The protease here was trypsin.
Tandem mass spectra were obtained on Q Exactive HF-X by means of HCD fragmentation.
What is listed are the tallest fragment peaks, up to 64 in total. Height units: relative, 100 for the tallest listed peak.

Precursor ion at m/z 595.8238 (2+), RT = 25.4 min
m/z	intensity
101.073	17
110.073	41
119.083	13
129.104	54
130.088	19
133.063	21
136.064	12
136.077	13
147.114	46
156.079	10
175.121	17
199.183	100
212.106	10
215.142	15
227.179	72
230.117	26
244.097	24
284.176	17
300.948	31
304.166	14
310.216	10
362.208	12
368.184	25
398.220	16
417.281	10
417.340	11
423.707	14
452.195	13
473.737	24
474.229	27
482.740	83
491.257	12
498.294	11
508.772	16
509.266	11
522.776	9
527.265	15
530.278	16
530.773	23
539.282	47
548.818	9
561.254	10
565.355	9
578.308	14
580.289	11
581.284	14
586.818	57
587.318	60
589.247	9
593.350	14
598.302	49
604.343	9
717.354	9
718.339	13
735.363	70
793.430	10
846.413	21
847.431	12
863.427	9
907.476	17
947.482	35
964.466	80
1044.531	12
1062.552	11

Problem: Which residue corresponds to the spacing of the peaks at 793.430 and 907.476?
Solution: A gap of 114.046 fits asparagine (N), residue mass 114.043.

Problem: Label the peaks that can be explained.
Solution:
a2	199.183
y8^2	482.740
y8	964.466
b2	227.179
y6	735.363
parent-NH3^2	587.318
parent-H2O^2	586.818
y1-H2O	129.104
y5	598.302
y9^2	539.282
y1	147.114
immonium H	110.073
y8-NH3^2	474.229
TQ internal	230.117
y6^2	368.184
y8-H2O^2	473.737
EN internal	244.097
y9-NH3^2	530.773
y1-NH3	130.088
y2	284.176
b8	907.476
immonium Q	101.073
y3	398.220
y9-H2O^2	530.278
y4	527.265
LT internal	215.142
b5	593.350
y6-NH3	718.339
HAEN internal	452.195
b9	1044.531
y5-H2O	580.289
b3-H2O	310.216
b7	793.430
TQ-H2O internal	212.106
b9^2	522.776
y6-H2O	717.354
a5	565.355
y7	863.427

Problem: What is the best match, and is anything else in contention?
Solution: ILTQHAENHK
Estimated confidence: almost certain, 99%

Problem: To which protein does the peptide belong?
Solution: Phosphoglucosamine mutase (glmM, A0AB35FY49, Leuconostoc gelidum), residues 37 to 46.

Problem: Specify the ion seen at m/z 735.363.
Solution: That's y6 at m/z 735.363, in other words the last 6 residues (HAENHK), charge 1+.

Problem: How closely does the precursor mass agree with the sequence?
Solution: Compared with the calculated m/z (595.8175), the error amounts to +10.6 ppm.

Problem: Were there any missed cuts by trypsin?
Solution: Missed sites: 0.